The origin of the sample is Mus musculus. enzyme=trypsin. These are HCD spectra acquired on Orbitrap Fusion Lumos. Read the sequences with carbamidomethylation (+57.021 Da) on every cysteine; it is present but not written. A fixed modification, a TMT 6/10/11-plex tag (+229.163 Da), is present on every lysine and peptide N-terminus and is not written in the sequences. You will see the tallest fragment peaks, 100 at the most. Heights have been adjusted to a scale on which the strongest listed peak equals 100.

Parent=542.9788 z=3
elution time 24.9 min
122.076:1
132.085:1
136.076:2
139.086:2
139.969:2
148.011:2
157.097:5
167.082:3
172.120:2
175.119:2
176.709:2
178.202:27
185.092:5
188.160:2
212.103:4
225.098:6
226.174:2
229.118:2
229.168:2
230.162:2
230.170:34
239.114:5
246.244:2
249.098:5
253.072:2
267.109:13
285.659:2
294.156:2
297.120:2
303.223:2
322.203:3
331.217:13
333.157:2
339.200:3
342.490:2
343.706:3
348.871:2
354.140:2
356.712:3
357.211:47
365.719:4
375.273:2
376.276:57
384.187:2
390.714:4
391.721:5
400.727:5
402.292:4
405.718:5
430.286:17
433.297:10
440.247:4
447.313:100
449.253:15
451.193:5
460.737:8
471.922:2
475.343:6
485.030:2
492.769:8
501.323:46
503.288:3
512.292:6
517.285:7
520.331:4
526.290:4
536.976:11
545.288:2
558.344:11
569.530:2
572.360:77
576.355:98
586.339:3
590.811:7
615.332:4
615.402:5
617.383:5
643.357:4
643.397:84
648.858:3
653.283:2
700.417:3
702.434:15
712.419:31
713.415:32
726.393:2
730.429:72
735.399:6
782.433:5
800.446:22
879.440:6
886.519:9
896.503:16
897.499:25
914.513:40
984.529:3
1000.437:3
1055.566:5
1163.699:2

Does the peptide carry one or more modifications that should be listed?
No modification to report.

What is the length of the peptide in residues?
Peptide length = 12 residues.

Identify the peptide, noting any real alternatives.
TVAAASPSHEAK
Confidence: 99%

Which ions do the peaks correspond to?
mz,ion
376.276,y1+ +K
447.313,y2+ +A
576.355,y3+ +E
713.415,y4+ +H
357.211,y4++
800.446,y5+ +S
400.727,y5++
897.499,y6+ +P
449.253,y6++
984.529,y7+ +S
492.769,y7++
1055.566,y8+ +A
648.858,y11++ +VAA
331.217,b1+ +T
430.286,b2+ +V
501.323,b3+ +A
572.360,b4+ +A
643.397,b5+ +A
730.429,b6+ +S
914.513,b8+ +PS
526.290,b9++ +H
590.811,b10++ +E
558.344,y3-H2O+
782.433,y5-H2O+
391.721,y5-H2O++
440.247,y6-H2O++
712.419,b6-H2O+
896.503,b8-H2O+
517.285,b9-H2O++
303.223,a1+
402.292,a2+
615.402,a5+
702.434,a6+
886.519,a8+
536.976,precursor-H2O+++
157.097,internal-SP-CO
167.082,internal-SP-H2O
185.092,internal-SP
225.098,internal-SH
239.114,internal-HE-CO
249.098,internal-HE-H2O
267.109,internal-HE
354.140,internal-SHE
451.193,internal-PSHE
230.170,cleaved tag

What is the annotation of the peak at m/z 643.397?
The peak at m/z 643.397 is b5+: the first 5 residues (TVAAA), charge 1+.

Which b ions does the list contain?
b1, b2, b3, b4, b5, b6, b8, b9 and b10.

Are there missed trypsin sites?
None present.